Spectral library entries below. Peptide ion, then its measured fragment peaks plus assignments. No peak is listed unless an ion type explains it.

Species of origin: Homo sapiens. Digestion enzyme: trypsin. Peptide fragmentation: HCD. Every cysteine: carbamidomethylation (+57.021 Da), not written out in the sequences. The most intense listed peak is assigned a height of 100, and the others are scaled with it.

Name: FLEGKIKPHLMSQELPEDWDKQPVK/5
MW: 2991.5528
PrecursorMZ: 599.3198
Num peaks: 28
215.139 12 int. LE-CO
226.119 6 int. QP
227.103 33 int. PE
233.166 58 a2
235.120 21 int. PH
243.135 5 int. LE
244.131 6 int. DK
261.161 27 b2
342.130 27 int. PED
343.236 27 y3
414.545 6 y10+++
428.250 9 int. LEGK
453.284 10 y4-H2O
454.268 11 y4-NH3
508.260 9 y8++
572.790 5 y9++
621.315 100 y10++
643.237 13 int. PEDWD
647.876 6 b11++
688.401 10 b6
691.390 15 b12++
714.417 21 y6
755.417 22 b13++
771.339 12 int. PEDWDK
819.934 27 b14++
900.504 12 y7
1015.519 22 y8
1144.569 12 y9
Confidence: almost certain, 99%

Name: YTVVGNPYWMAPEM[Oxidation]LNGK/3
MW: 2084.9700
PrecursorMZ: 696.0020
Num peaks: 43
129.103 9 y1-H2O
136.077 52 immonium Y
159.093 97 immonium W
199.109 12 int. PE-CO
204.136 12 y2
227.104 14 int. PE
233.130 35 int. PY-CO
237.125 25 a2
247.109 43 b2-H2O
261.125 24 int. PY
265.120 17 b2
301.154 15 y3-NH3
318.130 9 int. WM
318.180 19 y3
346.179 38 b3-H2O
364.190 7 b3
370.703 13 y7-CH4SO++
374.140 19 int. PEM[Oxidation]
402.703 37 y7++
431.264 12 y4
435.265 7 a4
447.206 25 int. PYW
463.259 8 b4
487.227 8 int. PEM[Oxidation]L
514.301 27 y5-CH4SO
616.313 16 b6-H2O
617.300 20 b6-NH3
634.325 15 b6
643.346 11 y6-CH4SO
707.345 14 y6
713.369 8 b7-H2O
714.357 11 b7-NH3
740.398 95 y7-CH4SO
787.374 10 y7-NH3
804.397 100 y7
811.437 28 y8-CH4SO
875.435 32 y8
894.442 17 b8
942.477 17 y9-CH4SO
1006.474 22 y9
1062.503 8 b9-H2O
1063.502 12 b9-NH3
1192.552 7 y10
Confidence: almost certain, 99%

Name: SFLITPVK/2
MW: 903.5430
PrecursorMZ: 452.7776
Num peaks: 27
120.081 27 immonium F
129.102 9 y1-H2O
130.086 6 y1-NH3
147.113 16 y1
169.133 5 int. PV-CO
171.113 2 int. TP-CO
187.144 1 int. IT-CO
197.128 7 int. PV
199.108 2 int. TP
199.180 5 int. LI-CO
207.113 100 a2
215.139 2 int. IT
227.175 3 int. LI
235.107 44 b2
246.181 4 y2
298.176 2 int. TPV
325.224 1 y3-H2O
328.223 2 int. LIT
343.233 42 y3
348.191 5 b3
400.253 2 y7-H2O++
426.270 2 y4-H2O
444.281 21 y4
539.355 3 y5-H2O
557.365 17 y5
652.440 2 y6-H2O
670.449 41 y6
Confidence: almost certain, 99%

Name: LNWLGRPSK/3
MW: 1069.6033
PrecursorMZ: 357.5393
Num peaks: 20
129.102 17 y1-H2O
130.085 12 y1-NH3
147.112 12 y1
159.091 69 immonium W
200.141 11 a2
211.106 24 b2-NH3
228.133 15 b2
234.143 4 y2
313.185 4 y3-H2O
327.212 16 int. LGR
331.195 12 y3
397.184 4 b3-NH3
398.212 5 int. GRPS
414.211 8 b3
526.306 11 y5-H2O
527.296 10 b4
544.317 100 y5
639.387 3 y6-H2O
640.378 7 y6-NH3
657.400 79 y6
Confidence: almost certain, 99%

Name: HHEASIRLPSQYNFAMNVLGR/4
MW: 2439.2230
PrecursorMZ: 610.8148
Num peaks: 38
175.120 21 y1
186.124 13 int. NV-CO
214.119 10 int. NV
215.115 12 y2-NH3
232.140 19 y2
239.114 7 int. HE-CO
246.091 16 int. MN
247.131 9 a2
267.109 12 int. HE
275.126 67 b2
328.198 12 y3-NH3
345.160 8 int. MNV
345.225 47 y3
386.158 21 b3-H2O
404.168 8 b3
416.214 10 b7++
444.294 32 y4
472.757 18 b8++
475.207 5 b4
541.311 16 y5-NH3
555.799 17 b10-H2O++
558.338 90 y5
564.801 17 b10++
619.826 15 b11-H2O++
628.832 62 b11++
672.352 20 y6-NH3
689.378 100 y6
710.365 17 b12++
710.867 19 b12++ isotope
743.392 8 y7-NH3
758.378 4 b13-H2O++
760.417 60 y7
767.383 63 b13++
840.923 11 b14++
867.929 7 b15-NH3++
876.440 14 b15++
907.482 27 y8
1021.529 8 y9
Confidence: almost certain, 99%